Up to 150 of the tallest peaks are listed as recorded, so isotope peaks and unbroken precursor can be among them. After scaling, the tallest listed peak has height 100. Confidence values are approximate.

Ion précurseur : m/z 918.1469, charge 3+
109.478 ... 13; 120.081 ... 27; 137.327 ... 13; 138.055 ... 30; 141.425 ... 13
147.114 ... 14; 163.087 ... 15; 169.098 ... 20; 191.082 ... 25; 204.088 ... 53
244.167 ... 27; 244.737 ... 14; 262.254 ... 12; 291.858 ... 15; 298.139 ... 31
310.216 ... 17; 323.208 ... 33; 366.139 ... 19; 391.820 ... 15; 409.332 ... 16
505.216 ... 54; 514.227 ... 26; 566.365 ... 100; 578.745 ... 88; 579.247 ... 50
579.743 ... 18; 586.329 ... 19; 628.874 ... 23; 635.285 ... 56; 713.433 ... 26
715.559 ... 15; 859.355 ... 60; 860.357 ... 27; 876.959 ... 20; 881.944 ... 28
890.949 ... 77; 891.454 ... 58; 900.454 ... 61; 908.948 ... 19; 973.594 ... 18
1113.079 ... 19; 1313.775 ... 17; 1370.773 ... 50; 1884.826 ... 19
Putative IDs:
1. RSTC[Carbamidomethyl]PPC[Carbamidomethyl]PAELLGGPSVFLFPPKPK: 99%
Calculated monoisotopic mass: 2751.4240 Da | Error: -1.9 ppm | Bond coverage: 13 of 24 | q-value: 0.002 | Neutral mass: 2751.419 Da
Fragment ions: y1 at 147.114 | y2 at 244.167 | y5 at 566.365 | y6 at 713.433 | y8 at 973.594 | y11^2 at 628.874 | y12 at 1313.775 | y13 at 1370.773 | b4 at 505.216 | b7 at 859.355 | b9^2 at 514.227 | b10^2 at 578.745 | b11^2 at 635.285 | int. PA at 169.098 | int. PAE at 298.139 | int. PPK at 323.208 | imm(F) at 120.081 | b10^2 M+1 at 579.247 | b7 M+1 at 860.357

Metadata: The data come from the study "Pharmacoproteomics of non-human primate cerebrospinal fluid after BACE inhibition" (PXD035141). Derived from Macaca mulatta. Experimental condition: material: cerebrospinal fluid. The protease here was trypsin. The mass spectrometer used was Q Exactive, with HCD as the fragmentation method.